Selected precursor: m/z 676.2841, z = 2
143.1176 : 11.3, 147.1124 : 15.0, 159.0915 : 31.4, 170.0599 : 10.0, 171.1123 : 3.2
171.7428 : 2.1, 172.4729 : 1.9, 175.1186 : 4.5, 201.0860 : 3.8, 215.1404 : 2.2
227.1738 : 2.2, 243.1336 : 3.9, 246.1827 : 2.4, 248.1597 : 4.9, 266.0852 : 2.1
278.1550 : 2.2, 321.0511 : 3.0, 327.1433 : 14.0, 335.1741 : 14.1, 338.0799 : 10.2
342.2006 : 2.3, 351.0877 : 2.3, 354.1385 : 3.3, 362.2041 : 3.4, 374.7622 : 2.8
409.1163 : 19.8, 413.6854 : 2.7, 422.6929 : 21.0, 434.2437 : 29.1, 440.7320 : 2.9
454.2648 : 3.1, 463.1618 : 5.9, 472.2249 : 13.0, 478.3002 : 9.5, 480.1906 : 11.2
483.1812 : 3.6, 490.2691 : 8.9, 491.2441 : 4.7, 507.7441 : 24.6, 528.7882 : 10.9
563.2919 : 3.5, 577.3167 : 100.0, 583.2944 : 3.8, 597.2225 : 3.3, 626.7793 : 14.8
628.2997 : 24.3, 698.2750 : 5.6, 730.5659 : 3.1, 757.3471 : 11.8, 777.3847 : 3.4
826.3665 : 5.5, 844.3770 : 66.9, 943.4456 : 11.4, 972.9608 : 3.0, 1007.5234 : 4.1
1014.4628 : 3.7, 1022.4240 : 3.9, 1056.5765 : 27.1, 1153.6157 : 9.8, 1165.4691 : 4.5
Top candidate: WC(triox)AVSEHENTK (confidence 0.90)
PTMs: trioxidation on C2; Chemical formula: C55H82N16O22S; Theoretical neutral mass: 1350.5510 Da; Mass error: +1.9 ppm; Bonds covered: 10 of 10; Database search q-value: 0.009; Measured neutral mass: 1350.554 Da; Residues whose order the peaks leave open: none
Assigned peaks:
mz,ion
143.1176,int. AV-CO
147.1124,y1
159.0915,W immonium
171.1123,int. AV
248.1597,y2
338.0799,b2
354.1385,int. SEH
362.2041,y3
409.1163,b3
413.6854,y7-H2O++
422.6929,y7++
472.2249,y8++
483.1812,int. SEHE
491.2441,y4
507.7441,y9++
628.2997,y5
757.3471,y6
826.3665,y7-H2O
844.3770,y7
943.4456,y8
1165.4691,y10

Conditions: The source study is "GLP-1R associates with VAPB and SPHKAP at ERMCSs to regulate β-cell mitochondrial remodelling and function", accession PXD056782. Origin (species): Rattus norvegicus. Proteins were cut into peptides with trypsin. Data were collected with HCD fragmentation on Q Exactive.